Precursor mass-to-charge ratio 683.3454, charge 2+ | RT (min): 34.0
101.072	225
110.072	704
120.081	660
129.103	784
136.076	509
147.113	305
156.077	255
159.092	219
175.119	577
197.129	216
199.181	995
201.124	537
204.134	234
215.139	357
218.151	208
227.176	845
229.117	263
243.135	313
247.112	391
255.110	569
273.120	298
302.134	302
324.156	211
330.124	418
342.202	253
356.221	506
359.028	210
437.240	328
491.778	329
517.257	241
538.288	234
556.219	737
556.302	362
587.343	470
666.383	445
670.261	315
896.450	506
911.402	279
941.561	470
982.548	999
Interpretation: ILEVLQNPEC[Propionamide]H, 99%
PTMs: propionamide on C10
Molecular formula: C59H96N16O19S
Calculated mass: 1364.6758 Da
Share of listed intensity explained: 32%
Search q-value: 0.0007
Neutral mass: 1364.676 Da
Termini: one end was not made by the enzyme
Residues whose order the peaks leave open: L5-Q6, P8-E9
Annotation:
101.072  imm. Q
110.072  imm. H
156.077  y1
199.181  a2
227.176  b2
330.124  y2
342.202  int. LEV
356.221  b3
556.219  y4
670.261  y5
911.402  y7

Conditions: Enzyme used for proteolysis: trypsin. Instrument: Q Exactive.